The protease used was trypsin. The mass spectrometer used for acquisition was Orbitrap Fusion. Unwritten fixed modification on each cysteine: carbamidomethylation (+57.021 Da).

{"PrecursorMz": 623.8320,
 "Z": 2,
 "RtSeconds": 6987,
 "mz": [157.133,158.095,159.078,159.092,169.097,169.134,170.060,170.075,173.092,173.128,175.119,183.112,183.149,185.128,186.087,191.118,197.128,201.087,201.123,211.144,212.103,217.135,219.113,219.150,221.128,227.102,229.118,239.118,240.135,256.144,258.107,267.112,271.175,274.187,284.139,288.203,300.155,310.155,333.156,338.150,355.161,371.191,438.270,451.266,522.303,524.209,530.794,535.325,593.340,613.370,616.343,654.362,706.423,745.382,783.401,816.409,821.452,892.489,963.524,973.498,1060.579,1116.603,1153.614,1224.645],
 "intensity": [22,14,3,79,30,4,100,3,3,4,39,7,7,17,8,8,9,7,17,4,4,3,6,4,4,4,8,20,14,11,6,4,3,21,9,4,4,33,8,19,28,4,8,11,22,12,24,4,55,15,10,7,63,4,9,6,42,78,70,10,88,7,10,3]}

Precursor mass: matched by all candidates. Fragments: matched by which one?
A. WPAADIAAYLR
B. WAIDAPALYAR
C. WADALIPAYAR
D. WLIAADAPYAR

Best fit: A
The counts of b and y ions that match are 12 for A, 5 for B, 3 for C and 3 for D.

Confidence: confident
Interpreted peaks:
internal-IA-28 157.133
imm(W) 159.092
internal-PA 169.097
y1 175.119
internal-IA 185.128
internal-DI-28 201.123
internal-DI 229.118
internal-PAA 240.135
a2 256.144
internal-AAD 258.107
y2-17 271.175
b2 284.139
y2 288.203
internal-ADI 300.155
internal-PAAD 355.161
internal-AADI 371.191
y3 451.266
y4 522.303
y10(2+) 530.794
y5 593.340
y6 706.423
y7 821.452
y8 892.489
y9 963.524
y10 1060.579